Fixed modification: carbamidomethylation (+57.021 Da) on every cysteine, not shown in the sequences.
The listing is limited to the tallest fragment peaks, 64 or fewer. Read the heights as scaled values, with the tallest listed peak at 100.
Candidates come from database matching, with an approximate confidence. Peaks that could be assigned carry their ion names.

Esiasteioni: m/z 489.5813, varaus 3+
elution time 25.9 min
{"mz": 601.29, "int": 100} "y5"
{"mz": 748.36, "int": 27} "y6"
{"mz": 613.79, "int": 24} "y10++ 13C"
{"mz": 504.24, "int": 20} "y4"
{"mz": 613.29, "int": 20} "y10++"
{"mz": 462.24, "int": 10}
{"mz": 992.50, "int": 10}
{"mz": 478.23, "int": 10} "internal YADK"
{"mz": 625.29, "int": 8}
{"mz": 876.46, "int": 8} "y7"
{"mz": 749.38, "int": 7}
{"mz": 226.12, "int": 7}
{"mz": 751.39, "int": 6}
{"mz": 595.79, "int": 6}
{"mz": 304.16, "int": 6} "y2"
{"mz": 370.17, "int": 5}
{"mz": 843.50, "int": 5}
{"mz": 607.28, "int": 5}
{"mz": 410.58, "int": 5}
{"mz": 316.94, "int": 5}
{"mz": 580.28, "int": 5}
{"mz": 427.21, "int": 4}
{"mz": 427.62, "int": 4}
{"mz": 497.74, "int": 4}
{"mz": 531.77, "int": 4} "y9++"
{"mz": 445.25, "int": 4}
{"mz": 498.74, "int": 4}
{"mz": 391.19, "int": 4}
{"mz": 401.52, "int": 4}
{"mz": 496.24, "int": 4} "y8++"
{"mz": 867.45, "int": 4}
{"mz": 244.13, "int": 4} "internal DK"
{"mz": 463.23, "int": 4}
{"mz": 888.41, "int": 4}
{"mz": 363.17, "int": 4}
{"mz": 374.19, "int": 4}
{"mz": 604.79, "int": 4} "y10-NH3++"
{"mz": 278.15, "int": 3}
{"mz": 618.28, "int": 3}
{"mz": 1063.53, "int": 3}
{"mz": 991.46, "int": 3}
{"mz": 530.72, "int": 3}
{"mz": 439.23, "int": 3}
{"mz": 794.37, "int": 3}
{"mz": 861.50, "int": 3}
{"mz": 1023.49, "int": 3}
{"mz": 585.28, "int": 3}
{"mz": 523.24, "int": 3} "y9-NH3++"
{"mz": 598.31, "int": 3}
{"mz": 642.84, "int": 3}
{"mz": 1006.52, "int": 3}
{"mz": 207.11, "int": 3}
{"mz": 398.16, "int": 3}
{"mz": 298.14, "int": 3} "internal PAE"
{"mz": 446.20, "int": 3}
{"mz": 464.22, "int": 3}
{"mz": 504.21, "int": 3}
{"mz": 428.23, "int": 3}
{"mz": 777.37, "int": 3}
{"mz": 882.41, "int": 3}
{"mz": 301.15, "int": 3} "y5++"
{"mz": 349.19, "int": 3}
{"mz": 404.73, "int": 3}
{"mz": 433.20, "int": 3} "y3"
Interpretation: GALYADKFPAEER
Estimated confidence: 99%
Mods: none
Formula: C66H99N17O21
Monoisotopic mass: 1465.7201 Da
Precursor mass error: +1.3 ppm
Bonds covered: 9 of 12
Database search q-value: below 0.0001
From protein: UDP-N-acetylglucosamine--N-acetylmuramyl-(pentapeptide) pyrophosphoryl-undecaprenol N-acetylglucosamine transferase (murG, B8H091)
Organism: Caulobacter vibrioides
Measured neutral mass: 1465.722 Da
Residues the ladder does not order: G1-L3, E12-R13

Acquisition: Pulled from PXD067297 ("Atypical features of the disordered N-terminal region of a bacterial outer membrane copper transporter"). Derived from Caulobacter vibrioides NA1000. Recorded for this sample: strain: NA1000; medium: PYE. Proteolytic enzyme: trypsin. Instrument of acquisition: timsTOF Pro.